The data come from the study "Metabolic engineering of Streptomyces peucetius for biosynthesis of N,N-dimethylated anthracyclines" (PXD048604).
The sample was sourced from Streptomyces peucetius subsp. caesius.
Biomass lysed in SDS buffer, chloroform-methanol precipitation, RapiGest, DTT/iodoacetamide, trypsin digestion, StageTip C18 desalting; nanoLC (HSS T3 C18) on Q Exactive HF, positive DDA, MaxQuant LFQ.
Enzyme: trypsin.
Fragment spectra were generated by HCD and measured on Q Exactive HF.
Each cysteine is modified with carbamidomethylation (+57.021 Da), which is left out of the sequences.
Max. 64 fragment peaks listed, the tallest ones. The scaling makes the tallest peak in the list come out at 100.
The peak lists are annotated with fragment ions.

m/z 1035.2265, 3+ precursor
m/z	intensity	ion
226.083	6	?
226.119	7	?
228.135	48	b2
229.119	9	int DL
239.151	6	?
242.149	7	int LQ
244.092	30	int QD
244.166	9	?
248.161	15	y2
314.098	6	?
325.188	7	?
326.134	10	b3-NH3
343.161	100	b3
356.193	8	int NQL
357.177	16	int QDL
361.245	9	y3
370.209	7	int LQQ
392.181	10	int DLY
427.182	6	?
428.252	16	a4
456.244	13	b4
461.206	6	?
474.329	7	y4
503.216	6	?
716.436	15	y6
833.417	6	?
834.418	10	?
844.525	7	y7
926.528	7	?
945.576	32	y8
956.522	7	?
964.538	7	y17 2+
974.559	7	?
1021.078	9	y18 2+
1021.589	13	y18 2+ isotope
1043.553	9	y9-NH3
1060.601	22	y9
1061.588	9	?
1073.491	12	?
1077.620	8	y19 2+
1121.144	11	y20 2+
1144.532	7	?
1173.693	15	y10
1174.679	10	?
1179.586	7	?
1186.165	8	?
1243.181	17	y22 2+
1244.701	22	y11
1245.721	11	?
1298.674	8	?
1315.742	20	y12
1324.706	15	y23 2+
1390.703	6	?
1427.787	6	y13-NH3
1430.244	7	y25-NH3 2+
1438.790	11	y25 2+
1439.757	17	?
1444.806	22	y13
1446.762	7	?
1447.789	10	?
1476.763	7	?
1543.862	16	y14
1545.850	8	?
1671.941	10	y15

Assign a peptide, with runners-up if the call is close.
VQDLYDESILQQKVEAALDTKNQLLTK - high, 99%

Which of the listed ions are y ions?
y2, y3, y4, y6, y7, y8, y9, y10, y11, y12, y13, y14, y15, y17, y18, y19, y20, y22, y23 and y25.

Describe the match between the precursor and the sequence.
Since the calculated m/z is 1035.2222, the error works out to +4.1 ppm.

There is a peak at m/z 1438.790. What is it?
m/z 1438.790 is y25 2+: the last 25 residues (DLYDESILQQKVEAALDTKNQLLTK), charge 2+.

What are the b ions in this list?
b2, b3 and b4.